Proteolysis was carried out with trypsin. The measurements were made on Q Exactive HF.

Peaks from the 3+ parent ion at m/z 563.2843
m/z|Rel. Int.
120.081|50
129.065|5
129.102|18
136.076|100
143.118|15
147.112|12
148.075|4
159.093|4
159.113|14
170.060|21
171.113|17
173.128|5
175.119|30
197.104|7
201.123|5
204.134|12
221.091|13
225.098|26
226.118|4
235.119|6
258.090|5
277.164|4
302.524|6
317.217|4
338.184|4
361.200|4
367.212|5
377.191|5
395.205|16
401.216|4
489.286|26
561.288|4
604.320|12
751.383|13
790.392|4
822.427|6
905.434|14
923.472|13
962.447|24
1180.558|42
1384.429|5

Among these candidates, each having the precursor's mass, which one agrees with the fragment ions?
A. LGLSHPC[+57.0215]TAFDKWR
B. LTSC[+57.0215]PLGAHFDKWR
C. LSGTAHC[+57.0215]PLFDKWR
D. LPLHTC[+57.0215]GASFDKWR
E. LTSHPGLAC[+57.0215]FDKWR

A: LGLSHPC[+57.0215]TAFDKWR. The b and y ion matches total 9 for A, 5 for B, 7 for C, 5 for D and 5 for E.

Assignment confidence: 0.99
Identified fragments: immonium F at 120.081, y(9) at 1180.558, y(1) at 175.119, y(3) at 489.286, b(2) at 171.113, int. GLSH at 395.205, a(2) at 143.118, y(5) at 751.383, y(7) at 923.472, y(4) at 604.320, y(6) at 822.427, int. LSH at 338.184, y(2) at 361.200, immonium W at 159.093